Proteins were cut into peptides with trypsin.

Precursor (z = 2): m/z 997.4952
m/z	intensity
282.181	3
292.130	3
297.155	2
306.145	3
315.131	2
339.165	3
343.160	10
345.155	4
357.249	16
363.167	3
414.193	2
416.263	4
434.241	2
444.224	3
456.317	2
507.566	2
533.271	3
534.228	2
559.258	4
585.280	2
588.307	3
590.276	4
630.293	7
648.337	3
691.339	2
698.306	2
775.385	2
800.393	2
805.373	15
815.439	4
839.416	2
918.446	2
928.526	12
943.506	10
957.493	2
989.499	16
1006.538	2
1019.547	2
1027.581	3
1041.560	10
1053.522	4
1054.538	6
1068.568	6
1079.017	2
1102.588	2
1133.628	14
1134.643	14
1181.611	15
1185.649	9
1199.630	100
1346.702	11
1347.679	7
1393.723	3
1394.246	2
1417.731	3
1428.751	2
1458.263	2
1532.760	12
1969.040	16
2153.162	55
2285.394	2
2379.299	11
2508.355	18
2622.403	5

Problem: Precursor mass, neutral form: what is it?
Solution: Subtract 1.00728 from the m/z and multiply the result by 2: 1992.976 Da.

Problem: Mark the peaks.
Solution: 590.276 [y5], 691.339 [y6 +T], 805.373 [y7 +N], 918.446 [y8 +L], 989.499 [y9 +A], 1102.588 [y10 +I], 1199.630 [y11 +P], 1346.702 [y12 +F], 1417.731 [y13 +A], 1532.760 [y14 +D], 306.145 [b3 +SFA], 363.167 [b4 +G], 1181.611 [y11-H2O], 345.155 [b4-H2O], 444.224 [b5-H2O], 559.258 [b6-H2O], 630.293 [b7-H2O], 282.181 [internal-PIA], 343.160 [internal-AGVD]

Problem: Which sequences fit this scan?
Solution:
1. SFAGVDAFPIALNTNDVDK	99%

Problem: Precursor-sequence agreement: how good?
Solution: Taking 997.4969 as the calculated m/z, the error equals -1.7 ppm.

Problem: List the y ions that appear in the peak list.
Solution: y5, y6, y7, y8, y9, y10, y11, y12, y13 and y14.

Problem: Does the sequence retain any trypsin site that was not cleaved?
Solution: None present.

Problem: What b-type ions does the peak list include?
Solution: b3 and b4.